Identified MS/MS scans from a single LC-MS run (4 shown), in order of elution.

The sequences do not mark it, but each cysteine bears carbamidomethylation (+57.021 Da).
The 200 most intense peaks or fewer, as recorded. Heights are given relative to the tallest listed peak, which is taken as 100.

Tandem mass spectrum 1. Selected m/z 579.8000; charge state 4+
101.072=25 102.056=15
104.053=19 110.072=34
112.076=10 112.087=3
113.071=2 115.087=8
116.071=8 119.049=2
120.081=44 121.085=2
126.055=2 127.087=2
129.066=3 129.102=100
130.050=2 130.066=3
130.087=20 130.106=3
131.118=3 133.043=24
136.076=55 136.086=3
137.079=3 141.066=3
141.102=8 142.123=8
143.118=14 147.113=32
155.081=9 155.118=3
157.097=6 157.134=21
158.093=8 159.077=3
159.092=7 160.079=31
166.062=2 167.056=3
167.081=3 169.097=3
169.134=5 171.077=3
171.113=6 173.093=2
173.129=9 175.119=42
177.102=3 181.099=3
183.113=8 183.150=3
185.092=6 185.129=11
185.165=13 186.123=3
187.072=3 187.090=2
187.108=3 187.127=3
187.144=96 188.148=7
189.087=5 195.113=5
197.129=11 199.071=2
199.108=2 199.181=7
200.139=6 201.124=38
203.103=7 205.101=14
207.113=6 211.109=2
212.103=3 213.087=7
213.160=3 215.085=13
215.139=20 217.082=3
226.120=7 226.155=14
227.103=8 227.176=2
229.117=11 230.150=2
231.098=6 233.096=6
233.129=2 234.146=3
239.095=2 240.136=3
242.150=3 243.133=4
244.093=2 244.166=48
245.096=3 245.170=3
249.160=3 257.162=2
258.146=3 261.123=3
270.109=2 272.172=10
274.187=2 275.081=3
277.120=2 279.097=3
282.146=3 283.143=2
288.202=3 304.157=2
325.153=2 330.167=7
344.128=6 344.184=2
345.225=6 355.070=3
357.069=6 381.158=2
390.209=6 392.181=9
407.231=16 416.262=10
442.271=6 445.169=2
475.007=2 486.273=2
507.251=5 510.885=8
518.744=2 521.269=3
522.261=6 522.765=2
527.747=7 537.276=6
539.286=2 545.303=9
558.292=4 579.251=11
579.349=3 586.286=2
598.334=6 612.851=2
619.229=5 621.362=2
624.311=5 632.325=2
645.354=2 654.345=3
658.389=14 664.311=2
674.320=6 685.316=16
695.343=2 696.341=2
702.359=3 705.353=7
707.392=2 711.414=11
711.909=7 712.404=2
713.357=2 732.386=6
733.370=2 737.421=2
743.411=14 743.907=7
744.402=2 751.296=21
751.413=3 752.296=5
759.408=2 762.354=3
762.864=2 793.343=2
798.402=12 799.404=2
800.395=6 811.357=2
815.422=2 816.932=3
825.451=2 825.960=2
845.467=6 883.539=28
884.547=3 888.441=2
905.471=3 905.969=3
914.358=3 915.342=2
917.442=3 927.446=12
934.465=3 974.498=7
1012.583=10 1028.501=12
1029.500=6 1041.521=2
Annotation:
  175.119 y1
  274.187 y2
  345.225 y3
  416.262 y4
  545.303 y5
  658.389 y6
  883.539 y8
  442.271 y8^2+
  1012.583 y9
  621.362 y11^2+
  743.411 y13^2+
  215.139 b2
  330.167 b3
  158.093 y1-17
  257.162 y2-17
  612.851 y11-17^2+
  711.414 y13-64^2+
  197.129 b2-18
  187.144 a2
  242.150 int(AAV)
  102.056 immonium E
  104.053 immonium M
  112.087 immonium R-17
  133.043 immonium C(cam)
  188.148 a2 iso1
  743.907 y13^2+ iso1
  884.547 y8 iso1
Peptide call: TIDLCNNPM[Oxidation]TKEPKLEAAVR
Estimated confidence: firm
Modified residues: oxidation on M9
Explained intensity: 24%
Source protein: UDP-glucose:glycoprotein glucosyltransferase 1 (UGGT1, Q9NYU2)
Residues: 1489-1508
Likely also present: LVYREYTDASFTNR, charge 3, m/z 578.95; its peaks: b2 213.160, y3 390.209, y4 537.276, y5 624.311, y6 695.343

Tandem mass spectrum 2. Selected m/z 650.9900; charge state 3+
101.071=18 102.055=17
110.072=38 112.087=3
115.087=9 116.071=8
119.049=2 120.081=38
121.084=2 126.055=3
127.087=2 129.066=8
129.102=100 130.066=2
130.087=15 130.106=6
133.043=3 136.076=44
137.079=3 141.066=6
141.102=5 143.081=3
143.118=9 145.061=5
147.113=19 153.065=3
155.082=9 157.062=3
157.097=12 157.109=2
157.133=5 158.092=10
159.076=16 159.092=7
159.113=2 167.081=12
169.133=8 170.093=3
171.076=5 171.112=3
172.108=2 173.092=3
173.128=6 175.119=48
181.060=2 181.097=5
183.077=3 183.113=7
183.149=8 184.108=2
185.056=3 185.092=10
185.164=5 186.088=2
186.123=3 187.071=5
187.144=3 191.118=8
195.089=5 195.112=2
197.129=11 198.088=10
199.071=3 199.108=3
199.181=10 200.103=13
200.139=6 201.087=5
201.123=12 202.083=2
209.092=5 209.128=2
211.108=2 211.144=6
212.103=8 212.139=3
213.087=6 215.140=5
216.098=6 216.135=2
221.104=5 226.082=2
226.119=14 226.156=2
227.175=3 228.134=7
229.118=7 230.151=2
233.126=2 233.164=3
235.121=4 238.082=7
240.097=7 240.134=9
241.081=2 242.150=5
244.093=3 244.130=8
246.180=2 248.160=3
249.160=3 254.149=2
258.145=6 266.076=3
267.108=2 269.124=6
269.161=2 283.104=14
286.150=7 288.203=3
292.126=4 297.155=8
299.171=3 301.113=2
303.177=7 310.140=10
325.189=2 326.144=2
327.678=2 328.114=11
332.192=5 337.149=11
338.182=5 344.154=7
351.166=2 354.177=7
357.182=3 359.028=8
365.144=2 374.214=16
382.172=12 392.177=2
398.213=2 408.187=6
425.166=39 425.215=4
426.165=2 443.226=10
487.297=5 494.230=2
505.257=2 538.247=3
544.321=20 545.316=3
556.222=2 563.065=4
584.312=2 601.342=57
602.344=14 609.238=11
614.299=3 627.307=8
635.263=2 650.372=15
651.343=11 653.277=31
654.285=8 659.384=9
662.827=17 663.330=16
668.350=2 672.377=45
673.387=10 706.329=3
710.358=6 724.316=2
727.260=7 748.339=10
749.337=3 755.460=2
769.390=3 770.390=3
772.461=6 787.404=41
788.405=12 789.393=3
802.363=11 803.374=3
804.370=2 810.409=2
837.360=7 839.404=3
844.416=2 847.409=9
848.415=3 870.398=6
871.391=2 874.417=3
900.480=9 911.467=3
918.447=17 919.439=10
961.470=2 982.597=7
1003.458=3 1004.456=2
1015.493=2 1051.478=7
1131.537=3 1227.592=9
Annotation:
  175.119 y1
  303.177 y2
  374.214 y3
  487.297 y4
  544.321 y5
  601.342 y6
  672.377 y7
  787.404 y8
  900.480 y9
  1227.592 y12
  614.299 y12^2+
  662.827 y13^2+
  157.097 b2
  244.130 b3
  443.226 b5
  627.307 b7
  1051.478 b11
  157.109 y1-18
  158.092 y1-17
  286.150 y2-17
  357.182 y3-17
  584.312 y6-17
  769.390 y8-18
  226.119 b3-18
  297.155 b4-18
  425.215 b5-18
  129.102 a2
  216.135 a3
  186.088 int(AGG)
  198.088 int(GSA-18)
  216.098 int(GSA)
  228.134 int(GGL)
  242.150 int(GLA)
  244.093 int(DAG)
  299.171 int(AGGL)
  301.113 int(DAGG)
  310.140 int(PPD)
  328.114 int(PDD)
  344.154 int(GSAQ)
  425.166 int(PPDD)
  538.247 int(PPDDL)
  556.222 int(PDDLD)
  653.277 int(PPDDLD)
  101.071 immonium Q
  112.087 immonium R-17
  130.106 a2 iso1
  426.165 int(PPDD) iso1
  602.344 y6 iso1
  654.285 int(PPDDLD) iso1
  663.330 y13^2+ iso1
  673.387 y7 iso1
  788.405 y8 iso1
Peptide call: VGSAQPSPPDDLDAGGLAQR
Estimated confidence: firm
Modified residues: none
Explained intensity: 44%
Source protein: EH domain-binding protein 1-like protein 1 (EHBP1L1, Q8N3D4)
Residues: 1162-1181

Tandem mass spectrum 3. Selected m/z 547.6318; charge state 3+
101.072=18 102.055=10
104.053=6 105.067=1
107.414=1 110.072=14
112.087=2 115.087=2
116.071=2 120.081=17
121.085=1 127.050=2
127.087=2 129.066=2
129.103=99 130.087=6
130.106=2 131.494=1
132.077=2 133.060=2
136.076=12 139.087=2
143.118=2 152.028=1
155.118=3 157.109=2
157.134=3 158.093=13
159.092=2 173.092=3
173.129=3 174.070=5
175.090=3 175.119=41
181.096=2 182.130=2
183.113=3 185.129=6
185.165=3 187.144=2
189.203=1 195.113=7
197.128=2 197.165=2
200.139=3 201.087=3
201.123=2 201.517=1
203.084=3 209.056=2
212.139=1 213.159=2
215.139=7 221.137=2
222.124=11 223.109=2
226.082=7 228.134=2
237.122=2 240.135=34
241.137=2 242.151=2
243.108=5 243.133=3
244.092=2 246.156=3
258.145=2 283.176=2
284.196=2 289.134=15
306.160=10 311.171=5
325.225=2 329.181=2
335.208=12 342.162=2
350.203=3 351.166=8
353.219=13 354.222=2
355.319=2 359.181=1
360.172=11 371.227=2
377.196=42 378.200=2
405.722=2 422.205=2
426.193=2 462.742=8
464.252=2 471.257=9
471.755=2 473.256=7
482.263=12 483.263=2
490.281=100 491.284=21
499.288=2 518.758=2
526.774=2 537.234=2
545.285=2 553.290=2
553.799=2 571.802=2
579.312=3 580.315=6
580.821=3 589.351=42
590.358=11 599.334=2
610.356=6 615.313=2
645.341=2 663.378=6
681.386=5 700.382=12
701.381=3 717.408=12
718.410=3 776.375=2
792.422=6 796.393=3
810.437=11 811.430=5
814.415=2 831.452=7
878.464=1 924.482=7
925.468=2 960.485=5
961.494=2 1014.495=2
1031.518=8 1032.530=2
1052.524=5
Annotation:
  175.119 y1
  306.160 y2
  377.196 y3
  490.281 y4
  589.351 y5
  717.408 y6
  831.452 y7
  960.485 y8
  580.315 y10^2+
  240.135 b2
  353.219 b3
  482.263 b4
  610.356 b5
  810.437 b7
  405.722 b7^2+
  924.482 b8
  462.742 b8^2+
  526.774 b9^2+
  157.109 y1-18
  158.093 y1-17
  289.134 y2-17
  360.172 y3-17
  473.256 y4-17
  700.382 y6-17
  1014.495 y9-17
  571.802 y10-17^2+
  222.124 b2-18
  223.109 b2-17
  335.208 b3-18
  464.252 b4-18
  663.378 b6-18
  792.422 b7-18
  212.139 a2
  325.225 a3
  157.134 int(LA-28)
  173.092 int(AE-28)
  175.090 int(AM-28)
  185.129 int(LA)
  185.165 int(VL-28)
  200.139 int(KA)
  201.087 int(AE)
  203.084 int(AM)
  213.159 int(VL)
  215.139 int(LE-28)
  226.082 int(EN-18)
  228.134 int(QV)
  243.108 int(NQ)
  243.133 int(LE)
  244.092 int(EN)
  258.145 int(EK)
  284.196 int(VLA)
  311.171 int(EKA-18)
  329.181 int(EKA)
  371.227 int(KLE)
  101.072 immonium Q
  102.055 immonium E
  104.053 immonium M
  112.087 immonium R-17
  241.137 b2 iso1
  354.222 b3 iso1
  378.200 y3 iso1
  483.263 b4 iso1
  491.284 y4 iso1
  580.821 y10^2+ iso1
  590.358 y5 iso1
  701.381 y6-17 iso1
  718.410 y6 iso1
  961.494 y8 iso1
Peptide call: [Gln->pyro-Glu]-QKLEKAENQVLAMR
Estimated confidence: firm
Modified residues: cyclisation to pyroglutamate on the N-terminus
Explained intensity: 67%
Source protein: B-cell receptor-associated protein 31 (BCAP31, P51572)
Residues: 200-213

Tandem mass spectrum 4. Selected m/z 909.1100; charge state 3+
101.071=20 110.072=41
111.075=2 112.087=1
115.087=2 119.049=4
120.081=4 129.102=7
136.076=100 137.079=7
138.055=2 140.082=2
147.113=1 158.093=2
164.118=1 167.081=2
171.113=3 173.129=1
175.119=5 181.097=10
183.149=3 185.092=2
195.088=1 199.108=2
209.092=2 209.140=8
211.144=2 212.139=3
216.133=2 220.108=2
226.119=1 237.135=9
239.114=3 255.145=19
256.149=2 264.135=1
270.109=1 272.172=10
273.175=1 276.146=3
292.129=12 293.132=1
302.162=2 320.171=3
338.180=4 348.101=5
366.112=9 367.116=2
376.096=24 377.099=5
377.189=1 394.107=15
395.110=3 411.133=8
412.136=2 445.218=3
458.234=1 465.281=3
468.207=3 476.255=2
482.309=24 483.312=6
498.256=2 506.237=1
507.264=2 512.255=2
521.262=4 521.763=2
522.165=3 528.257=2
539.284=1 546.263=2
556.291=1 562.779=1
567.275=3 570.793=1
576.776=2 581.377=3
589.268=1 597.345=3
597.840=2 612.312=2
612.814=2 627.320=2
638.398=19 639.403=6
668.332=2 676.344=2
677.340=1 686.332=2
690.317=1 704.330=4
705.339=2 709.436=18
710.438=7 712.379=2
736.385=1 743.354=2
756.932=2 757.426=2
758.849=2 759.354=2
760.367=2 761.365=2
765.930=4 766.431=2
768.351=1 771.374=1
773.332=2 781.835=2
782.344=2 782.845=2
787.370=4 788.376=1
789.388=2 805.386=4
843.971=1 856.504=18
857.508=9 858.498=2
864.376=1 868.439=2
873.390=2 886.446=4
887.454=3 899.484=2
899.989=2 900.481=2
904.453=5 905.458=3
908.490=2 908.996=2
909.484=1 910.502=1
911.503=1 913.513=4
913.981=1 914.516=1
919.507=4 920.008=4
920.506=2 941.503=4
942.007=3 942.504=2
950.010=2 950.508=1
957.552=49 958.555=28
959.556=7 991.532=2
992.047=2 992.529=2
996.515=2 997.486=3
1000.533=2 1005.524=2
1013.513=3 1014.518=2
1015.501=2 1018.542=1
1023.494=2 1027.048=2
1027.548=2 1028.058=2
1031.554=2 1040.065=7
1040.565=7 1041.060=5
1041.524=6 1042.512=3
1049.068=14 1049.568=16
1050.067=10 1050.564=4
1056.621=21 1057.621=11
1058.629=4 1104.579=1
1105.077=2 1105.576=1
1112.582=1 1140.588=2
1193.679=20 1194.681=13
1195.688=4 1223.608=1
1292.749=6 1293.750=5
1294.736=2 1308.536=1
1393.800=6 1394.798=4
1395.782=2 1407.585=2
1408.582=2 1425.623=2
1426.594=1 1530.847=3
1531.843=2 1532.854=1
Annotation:
  175.119 y1
  272.172 y2
  482.309 y4
  581.377 y5
  638.398 y6
  709.436 y7
  856.504 y8
  957.552 y9
  1056.621 y10
  1193.679 y11
  597.345 y11^2+
  1292.749 y12
  1393.800 y13
  1530.847 y14
  765.930 y14^2+
  843.971 y16^2+
  158.093 y1-17
  255.145 y2-17
  465.281 y4-17
  756.932 y14-18^2+
  899.484 y17-18^2+
  171.113 int(PT-28)
  181.097 int(PT-18)
  183.149 int(PI-28)
  199.108 int(PT)
  209.140 int(VH-28)
  211.144 int(PI)
  226.119 int(QP)
  237.135 int(VH)
  239.114 int(HT)
  264.135 int(YQ-28)
  292.129 int(YQ)
  320.171 int(VHT-18)
  338.180 int(VHT)
  101.071 immonium Q
  110.072 immonium H
  112.087 immonium R-17
  120.081 immonium F
  136.076 immonium Y
  111.075 immonium H iso1
  137.079 immonium Y iso1
  256.149 y2-17 iso1
  273.175 y2 iso1
  293.132 int(YQ) iso1
  483.312 y4 iso1
  639.403 y6 iso1
  710.438 y7 iso1
  766.431 y14^2+ iso1
  857.508 y8 iso1
  899.989 y17-18^2+ iso1
  958.555 y9 iso1
  959.556 y9 iso2
  1057.621 y10 iso1
  1058.629 y10 iso2
  1194.681 y11 iso1
  1195.688 y11 iso2
  1293.750 y12 iso1
  1394.798 y13 iso1
  1531.843 y14 iso1
  1532.854 y14 iso2
Peptide call: [Acetyl]-CSYQPTMEGVHTVHVTFAGVPIPR
Estimated confidence: good
Modified residues: acetylation on the N-terminus
Explained intensity: 60%
Source protein: Filamin-A (FLNA, P21333)
Residues: 444-467

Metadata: The sample derives from Homo sapiens. Primary human peripheral blood mononuclear cells were activated inflammatorily, and some were further treated with dexamethasone to study proteome changes caused by inflammation and counter-regulation by the drug. This dataset holds the cytoplasmic protein fractions of stimulated cells from three donors, each measured in several parts with duplicate injections. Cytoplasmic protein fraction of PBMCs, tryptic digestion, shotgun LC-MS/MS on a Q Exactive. Conditions of this sample: material: peripheral blood mononuclear cells; treatment: inflammatory stimulation; extract: cytoplasmic protein fraction; method: Q Exactive, shotgun LC-MS/MS. The digest was prepared with trypsin. Fragmentation was carried out by HCD.